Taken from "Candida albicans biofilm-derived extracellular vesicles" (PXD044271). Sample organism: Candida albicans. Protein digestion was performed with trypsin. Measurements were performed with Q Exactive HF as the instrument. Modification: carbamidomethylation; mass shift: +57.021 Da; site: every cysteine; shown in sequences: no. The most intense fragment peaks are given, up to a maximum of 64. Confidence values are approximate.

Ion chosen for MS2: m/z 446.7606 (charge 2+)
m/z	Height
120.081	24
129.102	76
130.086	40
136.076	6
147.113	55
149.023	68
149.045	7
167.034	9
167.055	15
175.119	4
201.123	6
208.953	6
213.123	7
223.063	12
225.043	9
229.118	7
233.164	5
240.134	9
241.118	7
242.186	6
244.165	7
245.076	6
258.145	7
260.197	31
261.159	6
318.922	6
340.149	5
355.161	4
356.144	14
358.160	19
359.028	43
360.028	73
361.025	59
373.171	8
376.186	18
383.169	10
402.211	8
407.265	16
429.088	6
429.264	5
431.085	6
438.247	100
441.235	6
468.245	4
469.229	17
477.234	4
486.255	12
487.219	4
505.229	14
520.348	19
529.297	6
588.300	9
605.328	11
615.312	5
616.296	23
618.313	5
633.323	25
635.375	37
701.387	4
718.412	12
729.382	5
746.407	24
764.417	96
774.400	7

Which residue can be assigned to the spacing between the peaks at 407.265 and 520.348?
That is a gap of 113.083, so it matches leucine or isoleucine (L/I) (residue mass 113.084).

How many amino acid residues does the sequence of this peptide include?
Its length is 7 residues.

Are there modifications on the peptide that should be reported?
Nope.

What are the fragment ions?
120.081	Imm-F
129.102	y1-18
130.086	y1-17
147.113	y1
201.123	int. DL-28
229.118	int. DL
233.164	int. LF-28
240.134	b2-18
241.118	b2-17
242.186	y2-18
245.076	int. ED
258.145	b2
260.197	y2
261.159	int. LF
340.149	int. EDL-18
355.161	b3-18
356.144	b3-17
358.160	int. EDL
373.171	b3
376.186	int. DLF
407.265	y3
438.247	precursor-17^2
468.245	b4-18
469.229	b4-17
486.255	b4
505.229	int. EDLF
520.348	y4
605.328	a5
615.312	b5-18
616.296	b5-17
633.323	b5
635.375	y5
718.412	a6
729.382	b6-17
746.407	b6
764.417	y6

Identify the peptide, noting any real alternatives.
{"KEDLFLK": "99%"}

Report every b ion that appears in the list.
b2, b3, b4, b5 and b6.

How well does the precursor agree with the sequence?
The calculated m/z equals 446.7606; accordingly, the error equals +0.1 ppm.

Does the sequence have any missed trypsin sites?
1 in total, after K1.